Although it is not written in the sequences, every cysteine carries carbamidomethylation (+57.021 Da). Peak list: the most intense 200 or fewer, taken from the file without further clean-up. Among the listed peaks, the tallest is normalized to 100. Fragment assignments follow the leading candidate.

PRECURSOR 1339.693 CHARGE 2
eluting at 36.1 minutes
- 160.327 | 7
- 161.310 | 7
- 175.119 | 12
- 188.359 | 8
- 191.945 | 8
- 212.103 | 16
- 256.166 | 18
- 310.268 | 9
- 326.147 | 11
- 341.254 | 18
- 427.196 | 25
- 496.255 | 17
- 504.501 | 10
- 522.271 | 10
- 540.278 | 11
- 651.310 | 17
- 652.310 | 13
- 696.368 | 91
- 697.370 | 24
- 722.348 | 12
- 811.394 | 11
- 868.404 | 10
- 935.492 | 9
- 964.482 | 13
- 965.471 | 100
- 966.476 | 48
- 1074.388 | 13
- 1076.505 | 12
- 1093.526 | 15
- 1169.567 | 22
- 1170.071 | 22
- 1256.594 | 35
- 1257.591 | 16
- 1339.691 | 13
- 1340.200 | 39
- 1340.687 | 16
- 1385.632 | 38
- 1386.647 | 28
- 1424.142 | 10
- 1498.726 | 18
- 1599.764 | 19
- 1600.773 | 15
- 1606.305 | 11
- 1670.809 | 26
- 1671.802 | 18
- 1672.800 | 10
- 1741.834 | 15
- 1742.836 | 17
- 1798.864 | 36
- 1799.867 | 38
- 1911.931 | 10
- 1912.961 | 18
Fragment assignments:
- 175.12: y1
- 212.10: int. PN
- 326.15: int. PNN
- 341.25: b3
- 427.20: int. PNNT
- 496.26: y4
- 540.28: int. PNNTL
- 696.37: y6
- 697.37: y6 isotope
- 811.39: y7
- 868.40: y8
- 965.47: y9
- 966.48: y9 isotope
- 1076.51: y10-NH3
- 1093.53: y10
- 1169.57: y22++
- 1170.07: y22++ isotope
- 1256.59: y11
- 1257.59: y11 isotope
- 1339.69: p++
- 1340.20: p++ isotope
- 1385.63: y12
- 1386.65: y12 isotope
- 1498.73: y13
- 1599.76: y14
- 1600.77: y14 isotope
- 1670.81: y15
- 1671.80: y15 isotope
- 1672.80: y15 2nd isotope
- 1741.83: y16
- 1742.84: y16 isotope
- 1798.86: y17
- 1799.87: y17 isotope
- 1911.93: y18
Leading candidate: IKVPNNTLGAATIEYQPGN[Deamidated]SIGTYR - confident
Calculated mass: 2677.3711 Da
Explained intensity: 80%
Source protein: YD repeat protein (Fjoh_0606, A5FMC0)
Residues: 3051-3075
Taxon: Flavobacterium johnsoniae
Order taken from the database: I1-V3, P4-T7, S20-I21, G22-Y24

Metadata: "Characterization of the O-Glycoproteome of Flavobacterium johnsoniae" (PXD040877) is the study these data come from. Sample species: Flavobacterium johnsoniae UW101. Sample conditions: strain: UW101; extract: SDS-PAGE gel bands, trypsin digest. The protease here was trypsin. The experiment used Orbitrap Fusion Lumos as its mass spectrometer.